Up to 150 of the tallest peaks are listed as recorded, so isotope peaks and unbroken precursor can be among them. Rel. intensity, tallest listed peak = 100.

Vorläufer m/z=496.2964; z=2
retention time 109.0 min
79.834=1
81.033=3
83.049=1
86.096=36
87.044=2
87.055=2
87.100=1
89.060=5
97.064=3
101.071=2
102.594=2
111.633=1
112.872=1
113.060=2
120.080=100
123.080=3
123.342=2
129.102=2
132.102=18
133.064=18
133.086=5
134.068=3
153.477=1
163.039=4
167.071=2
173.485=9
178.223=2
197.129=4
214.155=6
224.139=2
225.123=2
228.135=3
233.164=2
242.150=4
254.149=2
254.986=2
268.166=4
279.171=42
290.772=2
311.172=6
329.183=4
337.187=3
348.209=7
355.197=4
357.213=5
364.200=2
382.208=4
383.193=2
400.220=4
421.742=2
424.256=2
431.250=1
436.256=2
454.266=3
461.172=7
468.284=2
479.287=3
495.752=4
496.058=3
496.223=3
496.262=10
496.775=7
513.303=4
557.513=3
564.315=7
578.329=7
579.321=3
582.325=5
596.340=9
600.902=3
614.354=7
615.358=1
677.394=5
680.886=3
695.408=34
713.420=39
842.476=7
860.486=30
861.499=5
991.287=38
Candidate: QLSAITVFL
Confidence: 99%
Not ruled out: none
Formula: C47H78N10O13
Precursor error: +3.3 ppm
Matched intensity: 60%
Bond coverage: 7 of 8
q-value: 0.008
From protein: Mannose-P-dolichol utilization defect 1 protein (MPDU1, O75352)
Position in protein: 184-192
Species: Homo sapiens
Stretches of unproven order: Q1-L2
Peak identities: 120.080 = Imm-F; 279.171 = y2; 713.420 = b7; 86.096 = Imm-L/I; 695.408 = b7-18; 860.486 = b8; 132.102 = y1; 596.340 = b6-18; 842.476 = b8-18; 614.354 = b6; 214.155 = a2; 311.172 = b3-18; 513.303 = b5; 329.183 = b3; 400.220 = b4; 242.150 = b2; 382.208 = b4-18; 479.287 = y4; 225.123 = b2-17; 383.193 = b4-17; 224.139 = b2-18; 101.071 = a1; 615.358 = b6 iso1; 87.100 = Imm-L/I iso1

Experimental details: Species sampled: Homo sapiens. The sample: run type: fraction series; strain: SK-N-MC expressing HLA-A*02:01; material: cells; health: Ewing sarcoma; treatment: untreated; extract: HLA class I peptides (bb7.2 immunoprecipitation); fraction: 3. Which protease was used? None; the peptides were measured undigested. Spectrometer: Orbitrap Fusion.